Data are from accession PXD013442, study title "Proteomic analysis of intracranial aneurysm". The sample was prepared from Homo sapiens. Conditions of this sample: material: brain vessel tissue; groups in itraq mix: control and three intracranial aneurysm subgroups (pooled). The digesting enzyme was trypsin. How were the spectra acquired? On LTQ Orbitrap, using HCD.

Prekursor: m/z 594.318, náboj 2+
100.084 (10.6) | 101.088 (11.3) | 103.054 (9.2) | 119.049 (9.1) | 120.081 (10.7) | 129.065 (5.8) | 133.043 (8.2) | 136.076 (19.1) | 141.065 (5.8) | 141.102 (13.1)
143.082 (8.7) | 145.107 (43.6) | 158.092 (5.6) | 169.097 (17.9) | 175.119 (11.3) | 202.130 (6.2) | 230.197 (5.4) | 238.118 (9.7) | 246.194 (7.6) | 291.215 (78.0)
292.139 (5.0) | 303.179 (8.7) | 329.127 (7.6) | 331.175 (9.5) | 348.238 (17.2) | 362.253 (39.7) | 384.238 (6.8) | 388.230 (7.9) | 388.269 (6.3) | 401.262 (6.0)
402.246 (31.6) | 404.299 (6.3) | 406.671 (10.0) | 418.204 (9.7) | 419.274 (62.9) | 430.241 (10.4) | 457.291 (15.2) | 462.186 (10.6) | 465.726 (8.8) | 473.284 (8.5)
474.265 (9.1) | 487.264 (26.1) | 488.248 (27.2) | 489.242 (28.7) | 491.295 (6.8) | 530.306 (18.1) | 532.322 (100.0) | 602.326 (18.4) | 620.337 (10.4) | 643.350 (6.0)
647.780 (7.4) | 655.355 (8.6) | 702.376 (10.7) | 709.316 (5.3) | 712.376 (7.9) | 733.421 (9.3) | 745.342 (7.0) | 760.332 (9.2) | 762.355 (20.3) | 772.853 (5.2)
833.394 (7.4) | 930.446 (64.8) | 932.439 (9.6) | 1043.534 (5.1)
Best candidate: [+144.1021]-IPAC[+57.0215]IAGE[+57.0215]R 75%; or another sequence or form 25%
Fragment ions:
175.119: y1
418.204: y3
489.242: y4
602.326: y5
762.355: y6
833.394: y7
930.446: y8
465.726: y8²⁺
158.092: y1-NH3
230.197: a1
133.043: immonium C(cam)